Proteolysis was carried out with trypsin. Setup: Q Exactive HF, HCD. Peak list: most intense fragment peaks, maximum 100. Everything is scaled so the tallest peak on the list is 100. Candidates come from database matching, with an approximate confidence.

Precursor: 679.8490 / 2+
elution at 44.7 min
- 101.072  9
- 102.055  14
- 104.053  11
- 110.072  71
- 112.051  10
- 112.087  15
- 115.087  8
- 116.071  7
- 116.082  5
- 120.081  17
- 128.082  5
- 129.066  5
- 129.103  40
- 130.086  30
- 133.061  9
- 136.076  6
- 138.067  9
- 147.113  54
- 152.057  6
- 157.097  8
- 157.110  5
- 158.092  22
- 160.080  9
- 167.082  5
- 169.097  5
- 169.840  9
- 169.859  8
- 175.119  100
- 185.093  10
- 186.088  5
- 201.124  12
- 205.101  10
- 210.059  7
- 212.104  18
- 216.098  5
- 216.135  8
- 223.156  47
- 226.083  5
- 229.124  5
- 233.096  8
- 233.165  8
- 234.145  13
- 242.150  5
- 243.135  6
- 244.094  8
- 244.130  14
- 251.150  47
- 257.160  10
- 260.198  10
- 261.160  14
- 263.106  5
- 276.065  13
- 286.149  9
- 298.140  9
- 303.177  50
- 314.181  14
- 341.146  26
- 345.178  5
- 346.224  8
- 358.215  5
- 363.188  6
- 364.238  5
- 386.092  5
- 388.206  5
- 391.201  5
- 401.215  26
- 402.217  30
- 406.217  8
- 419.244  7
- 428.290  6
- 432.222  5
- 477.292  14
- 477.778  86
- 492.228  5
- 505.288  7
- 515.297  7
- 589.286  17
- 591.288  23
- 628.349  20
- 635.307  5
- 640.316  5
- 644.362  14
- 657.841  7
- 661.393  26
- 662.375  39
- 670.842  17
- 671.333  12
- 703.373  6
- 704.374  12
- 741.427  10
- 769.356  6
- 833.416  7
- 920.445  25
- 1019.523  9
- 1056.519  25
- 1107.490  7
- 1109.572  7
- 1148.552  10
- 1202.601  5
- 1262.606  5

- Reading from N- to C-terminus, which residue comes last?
  Arginine (R).

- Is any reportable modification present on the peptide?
  No, none.

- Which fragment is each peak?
  175.119 (y1); 303.177 (y2); 432.222 (y3); 628.349 (y5); 741.427 (y6); 477.778 (y8^2); 233.096 (b2); 1056.519 (b10); 157.110 (y1-H2O); 158.092 (y1-NH3); 286.149 (y2-NH3); 1109.572 (y10-NH3); 205.101 (a2); 670.842 (p-H2O^2); 671.333 (p-NH3^2); 101.072 (immonium Q); 102.055 (immonium E); 104.053 (immonium M); 112.087 (immonium R-NH3)

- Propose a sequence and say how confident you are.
  1. MTGDGRLPVEQR, probability 99%

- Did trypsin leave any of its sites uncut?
  The enzyme failed to cut after R6, giving a count of 1.

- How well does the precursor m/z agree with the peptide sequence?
  Expected m/z 679.8459; deviation +4.6 ppm.